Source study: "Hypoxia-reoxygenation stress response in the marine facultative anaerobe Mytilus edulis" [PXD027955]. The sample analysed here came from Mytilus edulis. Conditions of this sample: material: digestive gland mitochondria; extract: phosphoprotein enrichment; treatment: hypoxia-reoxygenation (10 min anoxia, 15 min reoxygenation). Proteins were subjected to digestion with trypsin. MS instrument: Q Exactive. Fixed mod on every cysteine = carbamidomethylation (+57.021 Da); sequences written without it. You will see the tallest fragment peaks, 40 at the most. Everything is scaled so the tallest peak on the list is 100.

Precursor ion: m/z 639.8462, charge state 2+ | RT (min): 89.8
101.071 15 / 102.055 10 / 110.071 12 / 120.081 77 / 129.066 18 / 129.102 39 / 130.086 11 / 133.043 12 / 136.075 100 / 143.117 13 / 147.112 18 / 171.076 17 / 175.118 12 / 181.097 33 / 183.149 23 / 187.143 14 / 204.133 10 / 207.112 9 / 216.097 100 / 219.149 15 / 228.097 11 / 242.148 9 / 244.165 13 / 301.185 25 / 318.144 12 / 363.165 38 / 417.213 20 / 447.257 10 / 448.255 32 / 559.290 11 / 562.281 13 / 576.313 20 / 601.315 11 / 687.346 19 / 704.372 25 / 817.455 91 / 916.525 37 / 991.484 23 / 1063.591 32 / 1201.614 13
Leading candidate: TNFVLQQFGPK, 99%
Modified residues: none
Molecular formula: C60H91N15O16
Error: +0.8 ppm
Bonds covered: 9 of 10
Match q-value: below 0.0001
Protein's organism: Mytilus edulis
Measured neutral mass: 1277.678 Da
Peak identities:
Imm-Q: 101.07
Imm-F: 120.08
y1-H2O: 129.10
y1-NH3: 130.09
y1: 147.11
b2: 216.10
internal LQ: 242.15
y2: 244.17
y3: 301.19
b3: 363.17
y4: 448.26
y5-NH3: 559.29
y5: 576.31
y6-NH3: 687.35
y6: 704.37
y7: 817.46
y8: 916.53
y9: 1063.59